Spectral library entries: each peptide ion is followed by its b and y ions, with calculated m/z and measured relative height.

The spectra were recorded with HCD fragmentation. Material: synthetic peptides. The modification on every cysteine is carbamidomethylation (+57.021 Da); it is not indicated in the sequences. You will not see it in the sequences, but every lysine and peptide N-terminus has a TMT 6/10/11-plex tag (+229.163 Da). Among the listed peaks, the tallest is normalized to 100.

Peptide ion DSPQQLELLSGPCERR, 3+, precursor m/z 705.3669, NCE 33
166.114/100 y2(2+)
175.119/76 y1
230.635/5 y3(2+)
331.220/44 y2
345.197/51 b1
359.177/10 y5(2+)
387.687/29 y6(2+)
431.203/23 y7(2+)
432.229/57 b2
460.263/3 y3
487.745/16 y8(2+)
529.282/3 b3
544.287/78 y9(2+)
608.809/8 y10(2+)
657.341/69 b4
665.351/13 y11(2+)
717.346/8 y5
729.380/8 y12(2+)
774.368/13 y6
785.399/81 b5
841.936/27 y14(2+)
861.400/20 y7
885.452/72 y15(2+)
898.483/21 b6
970.491/28 b15(2+)
974.484/8 y8
1027.526/51 b7
1087.568/5 y9
1140.610/16 b8

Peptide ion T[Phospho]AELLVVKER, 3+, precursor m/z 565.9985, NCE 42
175.119/100 y1
304.162/9 y2
331.213/12 y3(2+)
380.748/12 y4(2+)
411.184/10 b1
430.282/19 y5(2+)
482.221/3 b2
486.824/27 y6(2+)
543.366/41 y7(2+)
607.887/18 y8(2+)
611.264/25 b3
643.406/28 y9(2+)
661.419/12 y3
696.917/4 b8(2+)
724.348/17 b4
760.488/25 y4
837.432/8 b5
859.556/26 y5
972.640/20 y6
1085.724/8 y7
1214.767/4 y8
1285.804/5 y9

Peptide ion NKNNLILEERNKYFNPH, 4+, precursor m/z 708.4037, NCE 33
156.077/62 y1
253.130/100 y2
351.239/7 b2(2+)
408.261/8 b3(2+)
465.282/22 b4(2+)
521.824/23 b5(2+)
578.366/21 b6(2+)
634.908/12 b7(2+)
652.857/5 y8(2+)
699.429/23 b8(2+)
717.378/25 y9(2+)
763.951/5 b9(2+)
838.441/12 y11(2+)
860.162/41 b15(3+)
892.513/55 b16(3+)
894.983/10 y12(2+)

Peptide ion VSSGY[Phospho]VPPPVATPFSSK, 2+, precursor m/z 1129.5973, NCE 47
329.239/80 b1
376.276/26 y1
416.271/42 b2
463.308/22 y2
503.303/33 b3
550.340/29 y3
560.324/100 b4
697.408/9 y4
794.461/57 y5
803.354/54 b5
895.509/7 y6
902.422/13 b6
966.546/6 y7
1065.614/1 y8
1162.667/4 y9
1259.720/3 y10
1356.772/1 y11

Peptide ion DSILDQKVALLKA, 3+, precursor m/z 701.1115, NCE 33
345.197/11 b1
447.313/11 y2
629.874/22 b7(2+)
664.955/100 y8(2+)
679.408/22 b8(2+)
714.927/22 b9(2+)
744.518/22 y5
771.469/11 b10(2+)
773.424/56 b5
779.011/11 y10(2+)
879.069/11 y12(2+)

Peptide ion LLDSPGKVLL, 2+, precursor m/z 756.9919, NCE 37
245.186/1 y2
343.254/46 b1
344.254/4 y3
456.338/21 b2
571.365/100 b3
585.368/46 b7(2+)
585.868/15 y9(2+)
634.903/48 b8(2+)
658.397/23 b4
691.445/36 b9(2+)
701.512/3 y4
755.450/1 b5
758.534/4 y5
812.472/3 b6
855.586/27 y6
942.619/41 y7
1057.646/12 y8
1169.729/1 b7
1170.729/14 y9

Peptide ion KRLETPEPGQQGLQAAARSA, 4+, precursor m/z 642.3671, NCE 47
177.087/9 y2
238.135/2 y5(2+)
248.515/4 b2(3+)
294.218/3 b1(2+)
329.223/6 b4(3+)
333.188/15 y3
362.906/4 b5(3+)
372.268/10 b2(2+)
395.257/8 b6(3+)
404.225/33 y4
428.810/3 b3(2+)
438.271/21 b7(3+)
470.622/9 b8(3+)
475.262/60 y5
489.629/9 b9(3+)
493.332/30 b4(2+)
532.315/3 b10(3+)
543.855/16 b5(2+)
546.299/68 y6
587.428/7 b1
592.382/9 b6(2+)
656.903/100 b7(2+)
674.358/59 y7
705.429/11 b8(2+)
733.940/29 b9(2+)
787.442/10 y8
797.969/17 b10(2+)
844.464/29 y9
861.999/5 b11(2+)
890.510/2 b12(2+)
972.522/8 y10
985.656/4 b4
1086.703/3 b5
1312.799/4 b7
1466.873/2 b9